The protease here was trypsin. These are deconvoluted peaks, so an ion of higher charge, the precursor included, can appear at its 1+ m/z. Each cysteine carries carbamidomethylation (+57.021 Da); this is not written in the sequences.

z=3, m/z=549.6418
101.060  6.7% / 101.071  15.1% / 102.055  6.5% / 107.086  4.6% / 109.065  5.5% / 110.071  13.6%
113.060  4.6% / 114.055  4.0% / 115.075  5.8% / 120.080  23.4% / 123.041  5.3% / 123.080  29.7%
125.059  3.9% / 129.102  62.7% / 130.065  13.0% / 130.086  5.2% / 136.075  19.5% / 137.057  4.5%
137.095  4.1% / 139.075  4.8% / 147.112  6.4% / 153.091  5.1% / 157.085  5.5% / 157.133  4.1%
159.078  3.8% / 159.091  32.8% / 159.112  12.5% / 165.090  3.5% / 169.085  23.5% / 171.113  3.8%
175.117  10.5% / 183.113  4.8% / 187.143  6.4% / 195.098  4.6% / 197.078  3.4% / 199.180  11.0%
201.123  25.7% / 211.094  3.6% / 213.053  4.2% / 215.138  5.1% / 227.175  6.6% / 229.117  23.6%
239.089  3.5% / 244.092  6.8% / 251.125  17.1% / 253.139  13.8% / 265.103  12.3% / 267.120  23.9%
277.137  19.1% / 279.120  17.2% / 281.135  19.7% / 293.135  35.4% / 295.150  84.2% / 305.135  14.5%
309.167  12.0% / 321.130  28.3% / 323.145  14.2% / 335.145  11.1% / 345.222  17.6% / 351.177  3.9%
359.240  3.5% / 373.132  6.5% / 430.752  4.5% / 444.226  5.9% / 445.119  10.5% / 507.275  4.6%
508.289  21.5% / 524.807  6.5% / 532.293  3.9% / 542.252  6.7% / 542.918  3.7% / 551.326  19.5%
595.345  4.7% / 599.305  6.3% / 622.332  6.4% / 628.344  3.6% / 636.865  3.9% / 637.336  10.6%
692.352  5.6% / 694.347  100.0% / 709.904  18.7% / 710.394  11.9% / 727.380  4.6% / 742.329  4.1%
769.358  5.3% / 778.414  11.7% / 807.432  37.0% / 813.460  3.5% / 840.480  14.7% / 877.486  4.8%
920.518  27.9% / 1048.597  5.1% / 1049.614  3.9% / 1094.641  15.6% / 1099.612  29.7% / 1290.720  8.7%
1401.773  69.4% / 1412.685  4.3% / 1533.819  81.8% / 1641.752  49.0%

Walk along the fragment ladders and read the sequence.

The 3+ precursor at m/z 549.6418 corresponds to a neutral mass of 1645.904 Da.

y fragments, read from the C-terminus, starting with one water and one proton (19.018):
y1 175.117: +156.099 = R
y3 345.222: +170.105 = a gap that may be A + V, or G + L/I (this step gives no order)
y4 508.289: +163.067 = Y
y5 637.336: +129.047 = E
y6 694.347: +57.011 = G
y7 807.432: +113.085 = L/I
y8 920.518: +113.086 = L/I
y9 1048.597: +128.079 = K
y11 1290.720: +242.123 = a gap that may be E + L/I, or K + N (this step gives no order)
y13 1533.819: +243.099 = a gap that may be D + Q, or E + N, or G + W (this step gives no order)
Going from the last y ion to the whole peptide (MH+): 113.09 = L/I

b ions read from the N-terminal end; the starting point is a proton (1.007):
b2 229.117: +228.110 = a gap that may be D + L/I, or E + V, or M + P (this step gives no order)
b 599.305: +370.188 = an unassigned stretch
b 840.480: +241.175 = a gap that may be K + L/I (this step gives no order)

Joining the ladders at b 229.117 and y 1533.819: 115.02 = D
Joining the ladders at b 229.117 and y 1290.720: 128.08 = Q

Result: LDQ<242.123>KLLGEY<170.105>R, incomplete where a mass is shown. L stands for leucine or isoleucine, which have the same mass.

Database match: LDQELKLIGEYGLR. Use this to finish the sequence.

- EL: calculated 242.127, observed 242.123
- GL: calculated 170.106, observed 170.105
Total: 1645.904 Da calculated, 1645.904 Da from the precursor.

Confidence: secure, 99%
Peak annotations:
m/z 101.07: imm(Q)
m/z 102.06: imm(E)
m/z 136.08: imm(Y)
m/z 175.12: y1
m/z 201.12: a2
m/z 229.12: b2
m/z 345.22: y3
m/z 373.13: internal-DQE
m/z 508.29: y4
m/z 524.81: y9++
m/z 599.31: b5
m/z 636.87: y11-H2O++
m/z 637.34: y5
m/z 694.35: y6
m/z 709.90: y12++
m/z 807.43: y7
m/z 840.48: b7
m/z 920.52: y8
m/z 1048.60: y9
m/z 1290.72: y11
m/z 1401.77: y12-NH3
m/z 1533.82: y13